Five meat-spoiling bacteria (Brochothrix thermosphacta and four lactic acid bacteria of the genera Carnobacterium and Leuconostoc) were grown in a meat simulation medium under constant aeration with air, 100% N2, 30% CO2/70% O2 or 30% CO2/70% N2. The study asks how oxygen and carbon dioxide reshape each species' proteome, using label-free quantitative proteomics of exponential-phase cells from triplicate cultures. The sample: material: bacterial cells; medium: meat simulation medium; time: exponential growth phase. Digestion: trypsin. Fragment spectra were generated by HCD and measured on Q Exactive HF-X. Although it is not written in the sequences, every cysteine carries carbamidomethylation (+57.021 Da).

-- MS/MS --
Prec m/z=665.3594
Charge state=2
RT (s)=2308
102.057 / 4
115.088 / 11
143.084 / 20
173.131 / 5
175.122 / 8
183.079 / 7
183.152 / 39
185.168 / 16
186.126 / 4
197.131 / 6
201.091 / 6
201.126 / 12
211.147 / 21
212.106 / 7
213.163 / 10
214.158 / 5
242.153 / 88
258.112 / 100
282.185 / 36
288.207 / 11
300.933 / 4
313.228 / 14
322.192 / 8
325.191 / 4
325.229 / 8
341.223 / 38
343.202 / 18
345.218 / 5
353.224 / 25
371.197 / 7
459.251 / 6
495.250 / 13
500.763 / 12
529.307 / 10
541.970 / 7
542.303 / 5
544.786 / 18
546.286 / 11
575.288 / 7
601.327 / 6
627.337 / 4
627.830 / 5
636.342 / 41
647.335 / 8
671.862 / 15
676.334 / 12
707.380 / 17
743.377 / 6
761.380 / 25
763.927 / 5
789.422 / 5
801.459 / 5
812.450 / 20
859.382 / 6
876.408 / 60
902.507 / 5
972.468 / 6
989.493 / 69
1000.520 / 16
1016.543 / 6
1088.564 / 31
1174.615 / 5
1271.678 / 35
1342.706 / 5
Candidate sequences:
  GAIVIDNTSHFR: 99%
Calculated monoisotopic mass: 1328.6837 Da; Cleavages seen: 10 of 11; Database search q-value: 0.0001; Source protein: Aspartate-semialdehyde dehydrogenase (asd, A0A1D2LWF2); Residues: 90-101; Taxon: Brochothrix thermosphacta; Observed mass: 1328.704 Da
Fragment annotation:
y1 175.12
y2 322.19
y3 459.25
y4 546.29
y5 647.34
y6 761.38
y7 876.41
y8 989.49
y8^2+ 495.25
y9 1088.56
y9^2+ 544.79
y10^2+ 601.33
b3 242.15
b4 341.22
y7-NH3 859.38
y8-NH3 972.47
a3 214.16
a4 313.23
Probable co-eluting peptide: AADLPIAAPSANTSGKPSPTK [z=3] - b2 143.08, b3 258.11, y3 345.22, b4 371.20, y5 529.31, y8 801.46, y9 902.51, y12 1174.62, y13 1271.68, y14 1342.71